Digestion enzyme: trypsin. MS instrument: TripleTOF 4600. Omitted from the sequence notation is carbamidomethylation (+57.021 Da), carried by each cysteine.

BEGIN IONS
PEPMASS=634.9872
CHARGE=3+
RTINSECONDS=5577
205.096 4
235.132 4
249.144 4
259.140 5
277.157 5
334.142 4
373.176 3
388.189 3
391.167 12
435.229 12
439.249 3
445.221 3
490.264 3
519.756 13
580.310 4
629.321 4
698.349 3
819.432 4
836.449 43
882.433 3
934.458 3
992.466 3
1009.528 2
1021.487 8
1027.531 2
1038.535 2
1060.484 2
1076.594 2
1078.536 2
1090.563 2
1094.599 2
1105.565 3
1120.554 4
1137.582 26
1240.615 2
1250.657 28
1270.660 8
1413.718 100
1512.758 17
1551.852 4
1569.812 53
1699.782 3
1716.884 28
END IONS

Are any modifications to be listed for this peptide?
No, none.

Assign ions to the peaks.
internal YL = 277.157, b3 = 334.142, b4 = 391.167, y9++ = 519.756, precursor-NH3+++ = 629.321, y12-H2O++ = 698.349, y7 = 836.449, b9-H2O = 934.458, y9-NH3 = 1021.487, y10-NH3 = 1120.554, y10 = 1137.582, y11 = 1250.657, y12 = 1413.718, y14 = 1569.812, y15 = 1716.884

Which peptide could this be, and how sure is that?
GEFGVYLVSDGSTRPYR
Probability correct: 0.99
Next best: none

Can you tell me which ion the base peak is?
Assignment for m/z 1413.718: y12, i.e. the last 12 residues (YLVSDGSTRPYR), charge 1+.